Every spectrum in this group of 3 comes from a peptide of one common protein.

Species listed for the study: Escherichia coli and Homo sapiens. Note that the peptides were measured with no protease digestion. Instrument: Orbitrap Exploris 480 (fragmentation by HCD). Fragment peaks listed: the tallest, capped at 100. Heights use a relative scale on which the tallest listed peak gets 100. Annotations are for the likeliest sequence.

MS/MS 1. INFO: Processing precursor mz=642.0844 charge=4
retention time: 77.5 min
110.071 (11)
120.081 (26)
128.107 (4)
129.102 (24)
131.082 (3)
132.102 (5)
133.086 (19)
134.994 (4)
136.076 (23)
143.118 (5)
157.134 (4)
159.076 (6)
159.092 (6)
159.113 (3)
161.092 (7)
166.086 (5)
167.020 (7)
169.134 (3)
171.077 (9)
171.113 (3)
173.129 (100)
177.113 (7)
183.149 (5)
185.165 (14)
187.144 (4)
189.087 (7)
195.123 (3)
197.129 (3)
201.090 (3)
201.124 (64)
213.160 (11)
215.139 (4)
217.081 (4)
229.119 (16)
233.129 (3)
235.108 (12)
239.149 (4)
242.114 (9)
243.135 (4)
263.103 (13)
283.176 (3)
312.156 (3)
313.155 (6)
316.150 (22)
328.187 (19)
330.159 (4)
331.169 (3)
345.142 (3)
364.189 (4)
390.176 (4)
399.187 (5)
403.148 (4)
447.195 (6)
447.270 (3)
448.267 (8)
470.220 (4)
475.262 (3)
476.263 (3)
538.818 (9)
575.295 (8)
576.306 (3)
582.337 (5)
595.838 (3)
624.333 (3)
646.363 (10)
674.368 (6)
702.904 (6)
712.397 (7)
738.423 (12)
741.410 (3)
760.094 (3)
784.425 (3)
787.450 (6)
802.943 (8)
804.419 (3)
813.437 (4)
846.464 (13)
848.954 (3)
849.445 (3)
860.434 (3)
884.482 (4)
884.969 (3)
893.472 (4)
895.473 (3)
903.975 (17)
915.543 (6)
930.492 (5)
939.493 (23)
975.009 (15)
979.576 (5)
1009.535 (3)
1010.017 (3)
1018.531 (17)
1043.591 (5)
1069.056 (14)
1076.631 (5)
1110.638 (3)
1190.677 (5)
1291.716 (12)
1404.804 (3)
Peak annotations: 390.176 y3+ +HAY, 447.195 y4+ +G, 575.295 y5+ +K, 674.368 y6+ +V, 787.450 y7+ +L, 915.543 y8+ +K, 1043.591 y9+ +Q, 1190.677 y10+ +F, 595.838 y10++, 1291.716 y11+ +T, 646.363 y11++, 1404.804 y12+ +I, 702.904 y12++, 738.423 y13++ +A, 802.943 y14++ +E, 846.464 y15++ +S, 903.975 y16++ +D, 939.493 y17++ +A, 975.009 y18++ +A, 1018.531 y19++ +S, 1069.056 y20++ +T, 201.124 b2+ +SI, 316.150 b3+ +D, 235.108 y2-H2O+, 895.473 y16-NH3++, 930.492 y17-H2O++, 1009.535 y19-H2O++, 1010.017 y19-NH3++, 173.129 a2+, 131.082 SA-CO internal, 159.076 SA internal, 161.092 TS-CO internal, 171.077 TS-H2O internal, 185.165 LV-CO internal, 187.144 IT-CO internal, 189.087 TS internal, 197.129 IT-H2O internal, 213.160 LV internal, 215.139 IT internal, 217.081 SE internal, 229.119 ID internal, 345.142 SAAD internal, 403.148 ADSE internal, 110.071 H immonium, 120.081 F immonium, 136.076 Y immonium
Best match: SIDITSAADSEAITFQKLVKGHAY (99%)

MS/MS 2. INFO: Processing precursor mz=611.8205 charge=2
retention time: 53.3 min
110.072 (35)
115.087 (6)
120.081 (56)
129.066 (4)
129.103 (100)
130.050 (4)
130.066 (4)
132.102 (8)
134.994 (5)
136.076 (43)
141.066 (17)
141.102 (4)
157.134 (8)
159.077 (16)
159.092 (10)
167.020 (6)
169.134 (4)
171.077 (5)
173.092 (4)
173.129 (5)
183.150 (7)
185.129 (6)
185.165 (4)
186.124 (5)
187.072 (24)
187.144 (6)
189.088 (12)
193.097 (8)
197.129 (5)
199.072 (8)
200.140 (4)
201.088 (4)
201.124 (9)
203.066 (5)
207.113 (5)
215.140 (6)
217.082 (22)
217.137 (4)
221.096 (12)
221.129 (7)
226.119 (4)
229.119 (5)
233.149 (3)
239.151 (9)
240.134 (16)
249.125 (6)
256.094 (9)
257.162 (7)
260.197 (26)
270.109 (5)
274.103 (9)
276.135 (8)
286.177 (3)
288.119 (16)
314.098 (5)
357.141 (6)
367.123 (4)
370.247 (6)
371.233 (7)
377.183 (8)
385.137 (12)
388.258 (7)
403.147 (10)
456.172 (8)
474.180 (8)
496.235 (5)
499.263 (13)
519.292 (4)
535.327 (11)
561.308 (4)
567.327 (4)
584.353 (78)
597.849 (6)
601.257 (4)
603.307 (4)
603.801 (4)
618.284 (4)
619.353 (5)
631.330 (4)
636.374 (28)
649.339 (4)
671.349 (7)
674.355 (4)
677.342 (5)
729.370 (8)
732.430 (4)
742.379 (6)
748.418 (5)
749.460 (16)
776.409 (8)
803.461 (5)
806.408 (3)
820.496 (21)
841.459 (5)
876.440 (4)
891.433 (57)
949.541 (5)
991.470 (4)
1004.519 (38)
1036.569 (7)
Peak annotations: 132.102 y1+ +L, 260.197 y2+ +K, 388.258 y3+ +Q, 535.327 y4+ +F, 636.374 y5+ +T, 749.460 y6+ +I, 820.496 y7+ +A, 949.541 y8+ +E, 1036.569 y9+ +S, 187.072 b2+ +AD, 274.103 b3+ +S, 403.147 b4+ +E, 474.180 b5+ +A, 370.247 y3-H2O+, 371.233 y3-NH3+, 619.353 y5-NH3+, 732.430 y6-NH3+, 803.461 y7-NH3+, 256.094 b3-H2O+, 385.137 b4-H2O+, 456.172 b5-H2O+, 159.077 a2+, 603.307 prec-NH3++, 270.109 SEA-H2O internal, 286.177 AIT internal, 288.119 SEA internal, 377.183 TFQ internal, 120.081 F immonium
Best match: ADSEAITFQKL (99%)
Probable second peptide in the scan: GYSNRVVDLMA/2 at m/z 612.81, with 221.096 y2+, 677.342 b6+, 776.409 b7+, 891.433 b8+, 1004.519 b9+

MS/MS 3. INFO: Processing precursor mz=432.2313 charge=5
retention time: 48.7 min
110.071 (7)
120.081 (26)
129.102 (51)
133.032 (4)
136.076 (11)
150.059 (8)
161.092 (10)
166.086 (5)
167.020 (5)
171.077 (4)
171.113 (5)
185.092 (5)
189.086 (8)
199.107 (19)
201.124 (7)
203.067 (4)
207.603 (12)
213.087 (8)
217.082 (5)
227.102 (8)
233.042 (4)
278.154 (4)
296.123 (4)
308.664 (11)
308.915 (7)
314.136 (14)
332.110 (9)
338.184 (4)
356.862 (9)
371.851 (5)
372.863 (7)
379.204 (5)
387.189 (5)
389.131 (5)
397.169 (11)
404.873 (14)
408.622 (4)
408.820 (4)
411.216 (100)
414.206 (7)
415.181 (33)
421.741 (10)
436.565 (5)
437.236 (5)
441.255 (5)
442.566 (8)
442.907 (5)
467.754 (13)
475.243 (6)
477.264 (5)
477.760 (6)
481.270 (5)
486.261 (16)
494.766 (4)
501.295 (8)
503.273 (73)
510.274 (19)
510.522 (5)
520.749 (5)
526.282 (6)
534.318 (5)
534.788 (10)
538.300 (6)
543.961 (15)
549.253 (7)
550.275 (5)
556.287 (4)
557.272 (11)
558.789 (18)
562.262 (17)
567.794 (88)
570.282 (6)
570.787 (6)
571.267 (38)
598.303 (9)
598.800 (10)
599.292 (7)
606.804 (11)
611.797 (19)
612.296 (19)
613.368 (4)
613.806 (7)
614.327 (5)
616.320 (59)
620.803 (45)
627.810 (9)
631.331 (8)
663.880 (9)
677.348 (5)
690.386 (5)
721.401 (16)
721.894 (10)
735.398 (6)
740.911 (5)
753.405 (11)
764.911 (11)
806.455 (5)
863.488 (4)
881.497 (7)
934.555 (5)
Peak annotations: 150.059 y1+ +M, 278.154 y2+ +K, 379.204 y3+ +T, 806.455 y6+ +WKL, 934.555 y7+ +K, 613.368 y9++ +YK, 663.880 y10++ +T, 721.401 y11++ +D, 481.270 y11+++, 764.911 y12++ +S, 510.274 y12+++, 543.961 y13+++ +T, 199.107 b2+ +TP, 314.136 b3+ +D, 415.181 b4+ +T, 612.296 b11++, 296.123 b3-H2O+, 397.169 b4-H2O+, 171.113 a2+, 387.189 a4+, 136.076 Y immonium
Best match: TPDTLTSDTYKKWKLTKM (99%)

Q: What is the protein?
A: Calpain-2 catalytic subunit (CAPN2, P17655, Homo sapiens).

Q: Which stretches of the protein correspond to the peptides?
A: SIDITSAADSEAITFQKLVKGHAY (241-264), ADSEAITFQKL (248-258), TPDTLTSDTYKKWKLTKM (344-361).

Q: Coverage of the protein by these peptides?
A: 6% coverage, from 42 of 700 residues.